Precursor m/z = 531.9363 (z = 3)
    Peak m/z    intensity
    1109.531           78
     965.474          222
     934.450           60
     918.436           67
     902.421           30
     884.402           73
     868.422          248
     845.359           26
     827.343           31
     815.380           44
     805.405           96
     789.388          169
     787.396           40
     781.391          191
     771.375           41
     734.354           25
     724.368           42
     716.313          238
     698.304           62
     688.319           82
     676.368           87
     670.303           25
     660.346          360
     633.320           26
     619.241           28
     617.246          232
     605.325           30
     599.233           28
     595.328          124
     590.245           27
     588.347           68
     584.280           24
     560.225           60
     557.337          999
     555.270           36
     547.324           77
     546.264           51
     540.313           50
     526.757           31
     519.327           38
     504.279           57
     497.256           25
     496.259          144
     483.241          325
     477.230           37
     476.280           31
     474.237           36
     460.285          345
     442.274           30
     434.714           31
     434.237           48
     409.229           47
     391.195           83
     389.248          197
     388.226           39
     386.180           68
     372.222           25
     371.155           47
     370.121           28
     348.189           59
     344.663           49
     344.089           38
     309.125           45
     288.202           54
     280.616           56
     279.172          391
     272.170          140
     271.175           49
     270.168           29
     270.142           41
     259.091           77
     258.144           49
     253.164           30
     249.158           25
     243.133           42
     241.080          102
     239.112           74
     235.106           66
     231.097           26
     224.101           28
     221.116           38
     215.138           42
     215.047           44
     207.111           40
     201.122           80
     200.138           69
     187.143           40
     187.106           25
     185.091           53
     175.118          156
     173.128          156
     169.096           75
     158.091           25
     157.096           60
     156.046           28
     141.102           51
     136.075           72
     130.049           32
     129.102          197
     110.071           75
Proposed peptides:
- AKAYLEEECPATLR | near certain
PTMs: none
Chemical formula: C69H112N18O23S
Calculated mass: 1592.7868 Da
Precursor mass error: +0.1 ppm
Share of listed intensity explained: 49%
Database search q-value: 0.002
Protein match: Zinc-alpha-2-glycoprotein (AZGP1, P25311)
Location: 178-191
Taxon: Homo sapiens
Neutral mass: 1592.787 Da
Residues whose order the peaks leave open: A1-K2
Fragment ions:
136.075 → imm Y
141.102 → internal PA-CO
158.091 → y1-NH3
169.096 → internal PA
175.118 → y1
187.143 → internal TL-CO
200.138 → b2
207.111 → internal AY-CO
215.138 → internal TL
231.097 → internal EE-CO
235.106 → internal AY
241.080 → internal EE-H2O
243.133 → internal LE
253.164 → b3-H2O
259.091 → internal EE
270.142 → internal PAT
270.168 → y5-H2O++
271.175 → b3
279.172 → y5++
288.202 → y2
348.189 → internal AYL
372.222 → y3-NH3
389.248 → y3
434.237 → b4
442.274 → y4-H2O
460.285 → y4
477.230 → internal AYLE
519.327 → a5
540.313 → y5-NH3
547.324 → b5
557.337 → y5
660.346 → y6
676.368 → b6
771.375 → y7-H2O
787.396 → b7-H2O
789.388 → y7
805.405 → b7
918.436 → y8
934.450 → b8

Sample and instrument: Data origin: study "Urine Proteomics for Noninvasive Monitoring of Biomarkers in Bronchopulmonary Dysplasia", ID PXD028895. Sample origin: Homo sapiens. The sample: material: urine; time: within 72 hours of birth; extract: MStern Blotting tryptic digest. Digestion enzyme: trypsin. Instrument: Q Exactive (fragmentation by HCD).